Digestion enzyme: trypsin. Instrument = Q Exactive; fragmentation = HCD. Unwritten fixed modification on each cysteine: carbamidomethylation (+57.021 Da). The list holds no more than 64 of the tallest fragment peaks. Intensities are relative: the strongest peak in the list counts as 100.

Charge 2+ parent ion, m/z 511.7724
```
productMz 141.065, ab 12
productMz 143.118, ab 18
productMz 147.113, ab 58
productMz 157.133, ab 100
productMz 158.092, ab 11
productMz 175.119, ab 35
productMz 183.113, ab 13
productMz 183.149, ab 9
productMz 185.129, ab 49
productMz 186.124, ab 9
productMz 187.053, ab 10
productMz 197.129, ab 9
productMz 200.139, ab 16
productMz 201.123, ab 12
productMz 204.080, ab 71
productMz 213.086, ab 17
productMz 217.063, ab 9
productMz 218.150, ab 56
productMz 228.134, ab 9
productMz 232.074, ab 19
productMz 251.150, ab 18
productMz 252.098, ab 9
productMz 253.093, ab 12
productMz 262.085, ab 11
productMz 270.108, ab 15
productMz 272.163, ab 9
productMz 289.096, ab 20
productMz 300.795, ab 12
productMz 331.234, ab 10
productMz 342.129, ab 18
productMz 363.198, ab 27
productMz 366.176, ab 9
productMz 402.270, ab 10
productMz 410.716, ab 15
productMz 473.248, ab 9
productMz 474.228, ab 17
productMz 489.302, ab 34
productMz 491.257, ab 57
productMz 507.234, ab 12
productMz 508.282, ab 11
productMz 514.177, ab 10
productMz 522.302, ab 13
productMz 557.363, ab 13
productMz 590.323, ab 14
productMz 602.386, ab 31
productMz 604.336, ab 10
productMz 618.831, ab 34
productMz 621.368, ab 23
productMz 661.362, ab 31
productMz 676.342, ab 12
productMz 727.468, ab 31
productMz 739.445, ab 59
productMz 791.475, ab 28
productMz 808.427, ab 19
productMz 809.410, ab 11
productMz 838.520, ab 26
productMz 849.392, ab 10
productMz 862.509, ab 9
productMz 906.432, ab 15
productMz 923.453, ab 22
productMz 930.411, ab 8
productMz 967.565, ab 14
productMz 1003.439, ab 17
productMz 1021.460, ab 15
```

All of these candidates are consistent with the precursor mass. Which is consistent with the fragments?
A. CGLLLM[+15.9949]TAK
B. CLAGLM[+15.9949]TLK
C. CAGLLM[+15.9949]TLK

C
The number of matched b and y ions is 3 for A, 4 for B and 7 for C.

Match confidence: high, 99%
Assignments:
ion	m/z
a2	204.080
y1	147.113
y4-NH3	491.257
y7-CH4SO	727.468
y7	791.475
y5	621.368
b3	289.096
b2	232.074
y4	508.282
y5-NH3	604.336
y8	862.509
Probable co-eluting peptide: LADGPDEVHLSAIAK, 3+, precursor 512.61. Ions: b2 185.129, y2 218.150, y3 331.234, y4 402.270, y5 489.302, y6 602.386, y7 739.445, y8 838.520, y9 967.565